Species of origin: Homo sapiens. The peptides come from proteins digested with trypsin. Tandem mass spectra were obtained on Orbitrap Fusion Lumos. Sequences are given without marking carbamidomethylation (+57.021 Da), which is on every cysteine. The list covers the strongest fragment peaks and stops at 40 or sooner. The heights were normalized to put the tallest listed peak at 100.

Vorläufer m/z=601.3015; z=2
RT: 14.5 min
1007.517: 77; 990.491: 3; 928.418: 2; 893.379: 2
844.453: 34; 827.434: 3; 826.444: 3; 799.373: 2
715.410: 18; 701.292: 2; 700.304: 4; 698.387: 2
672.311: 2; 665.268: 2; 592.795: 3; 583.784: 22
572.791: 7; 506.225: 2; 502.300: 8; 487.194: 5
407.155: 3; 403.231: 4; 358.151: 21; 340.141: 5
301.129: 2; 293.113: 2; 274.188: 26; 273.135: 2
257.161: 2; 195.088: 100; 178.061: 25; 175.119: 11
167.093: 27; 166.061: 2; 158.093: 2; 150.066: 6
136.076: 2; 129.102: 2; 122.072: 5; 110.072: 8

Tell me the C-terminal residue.
Residue: arginine (R).

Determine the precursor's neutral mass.
1200.588 Da, where the mass equals 2 times (m/z − 1.00728).

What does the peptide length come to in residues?
Peptide length = 10 residues.

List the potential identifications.
* GHYQ[Deamidated]NVVEVR 99%

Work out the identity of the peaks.
immonium H: 110.072
immonium Y: 136.076
y1-NH3: 158.093
a2: 167.093
y1: 175.119
b2: 195.088
y2-NH3: 257.161
internal HY-CO: 273.135
y2: 274.188
internal YQ[Deamidated]: 293.113
internal HY: 301.129
b3-H2O: 340.141
b3: 358.151
y3: 403.231
internal YQ[Deamidated]N: 407.155
b4: 487.194
y4: 502.300
internal YQ[Deamidated]NV: 506.225
y9²⁺: 572.791
a6: 672.311
y6-NH3: 698.387
b6: 700.304
y6: 715.410
b7: 799.373
y7-H2O: 826.444
y7-NH3: 827.434
y7: 844.453
b8: 928.418
y8-NH3: 990.491
y8: 1007.517